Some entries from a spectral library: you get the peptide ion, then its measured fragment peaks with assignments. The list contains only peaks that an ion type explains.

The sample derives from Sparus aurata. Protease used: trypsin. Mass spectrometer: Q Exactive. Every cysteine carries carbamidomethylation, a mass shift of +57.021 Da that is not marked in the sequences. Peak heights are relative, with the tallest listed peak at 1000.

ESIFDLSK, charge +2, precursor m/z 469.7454
84.045 -> I=53 Imm-E-H2O
84.081 -> I=65 Imm-K-NH3
86.097 -> I=1000 Imm-L/I
88.039 -> I=14 Imm-D
102.055 -> I=75 a1+
120.080 -> I=313 Imm-F
129.102 -> I=112 y1-H2O+
130.086 -> I=53 y1-NH3+
147.112 -> I=118 y1+
173.128 -> I=52 int. SI-CO
189.086 -> I=41 a2+
199.070 -> I=63 b2-H2O+
201.122 -> I=42 int. SI
216.133 -> I=34 y2-H2O+
217.081 -> I=30 b2+
229.117 -> I=11 int. DL
233.164 -> I=28 int. IF-CO
234.144 -> I=184 y2+
235.106 -> I=12 int. FD-CO
261.158 -> I=13 int. IF
263.101 -> I=40 int. FD
305.164 -> I=12 y5++
312.153 -> I=20 b3-H2O+
347.227 -> I=100 y3+
376.184 -> I=47 int. IFD
462.253 -> I=147 y4+
463.216 -> I=22 int. SIFD
591.312 -> I=12 y5-H2O+
609.321 -> I=243 y5+
722.404 -> I=33 y6+
809.436 -> I=11 y7+
Confidence: 99%

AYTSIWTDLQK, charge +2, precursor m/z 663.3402
101.071 -> I=56 Imm-Q
129.101 -> I=113 y1-H2O+
130.085 -> I=69 y1-NH3+
136.075 -> I=825 Imm-Y
147.112 -> I=127 y1+
159.091 -> I=126 Imm-W
161.091 -> I=54 int. TS-CO
171.075 -> I=100 int. TS-H2O
173.127 -> I=58 int. SI-CO
183.112 -> I=24 int. SI-H2O
189.086 -> I=78 int. TS
201.122 -> I=62 int. SI
207.111 -> I=1000 a2+
229.117 -> I=27 int. DL
235.106 -> I=549 b2+
237.122 -> I=42 int. YT-CO
242.148 -> I=53 int. LQ
257.159 -> I=72 y2-H2O+
258.143 -> I=138 y2-NH3+
265.116 -> I=70 int. YT
275.169 -> I=131 y2+
284.158 -> I=118 int. TSI-H2O
288.132 -> I=36 int. WT
300.168 -> I=33 int. IW
302.169 -> I=38 int. TSI
318.143 -> I=88 b3-H2O+
330.163 -> I=28 int. TDL
336.153 -> I=134 b3+
388.253 -> I=171 y3+
403.158 -> I=119 int. WTD
405.174 -> I=189 b4-H2O+
423.184 -> I=25 b4+
458.221 -> I=33 int. TDLQ
488.247 -> I=62 int. TSIW
503.279 -> I=160 y4+
516.242 -> I=66 int. IWTD
518.257 -> I=61 b5-H2O+
537.280 -> I=25 y9-H2O++
604.326 -> I=330 y5+
654.330 -> I=29 parent-H2O++
772.393 -> I=50 y6-H2O+
773.380 -> I=44 y6-NH3+
790.403 -> I=808 y6+
903.487 -> I=210 y7+
990.518 -> I=268 y8+
1091.565 -> I=280 y9+
Confidence: 99%